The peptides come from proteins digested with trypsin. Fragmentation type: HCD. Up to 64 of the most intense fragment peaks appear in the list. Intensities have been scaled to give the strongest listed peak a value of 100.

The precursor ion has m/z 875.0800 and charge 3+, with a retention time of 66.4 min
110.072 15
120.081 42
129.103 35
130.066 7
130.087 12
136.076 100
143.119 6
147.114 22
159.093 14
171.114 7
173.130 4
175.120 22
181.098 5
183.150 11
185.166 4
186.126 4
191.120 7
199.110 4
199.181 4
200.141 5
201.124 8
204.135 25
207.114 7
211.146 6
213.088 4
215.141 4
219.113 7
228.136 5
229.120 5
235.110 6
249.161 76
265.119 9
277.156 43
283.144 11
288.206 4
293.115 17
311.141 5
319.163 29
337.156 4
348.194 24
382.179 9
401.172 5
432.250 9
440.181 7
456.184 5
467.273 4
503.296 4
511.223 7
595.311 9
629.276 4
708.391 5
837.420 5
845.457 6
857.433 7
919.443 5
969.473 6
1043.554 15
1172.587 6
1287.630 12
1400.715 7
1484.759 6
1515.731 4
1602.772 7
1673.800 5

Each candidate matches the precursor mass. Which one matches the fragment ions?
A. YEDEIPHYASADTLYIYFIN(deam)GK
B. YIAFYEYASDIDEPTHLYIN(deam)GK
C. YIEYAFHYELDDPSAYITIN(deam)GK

Candidate B: YIAFYEYASDIDEPTHLYIN(deam)GK. Count of matched b and y ions: 5 for A, 17 for B and 5 for C.

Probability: 0.99
Matched peaks:
m/z 147.114: y(1)
m/z 204.135: y(2)
m/z 319.163: y(3)
m/z 432.250: y(4)
m/z 595.311: y(5)
m/z 708.391: y(6)
m/z 845.457: y(7)
m/z 1043.554: y(9)
m/z 1172.587: y(10)
m/z 1287.630: y(11)
m/z 1400.715: y(12)
m/z 1515.731: y(13)
m/z 1602.772: y(14)
m/z 1673.800: y(15)
m/z 837.420: y(15)++
m/z 277.156: b(2)
m/z 348.194: b(3)
m/z 129.103: y(1)-H2O
m/z 130.087: y(1)-NH3
m/z 186.126: y(2)-H2O
m/z 249.161: a(2)
m/z 171.114: internal PT-CO
m/z 181.098: internal PT-H2O
m/z 191.120: internal AF-CO
m/z 199.110: internal PT
m/z 201.124: internal DI-CO
m/z 207.114: internal YA-CO
m/z 219.113: internal AF
m/z 229.120: internal DI
m/z 235.110: internal YA
m/z 265.119: internal YE-CO
m/z 283.144: internal FY-CO
m/z 293.115: internal YE
m/z 311.141: internal FY
m/z 382.179: internal AFY
m/z 440.181: internal FYE
m/z 511.223: internal AFYE
m/z 110.072: H immonium
m/z 120.081: F immonium
m/z 136.076: Y immonium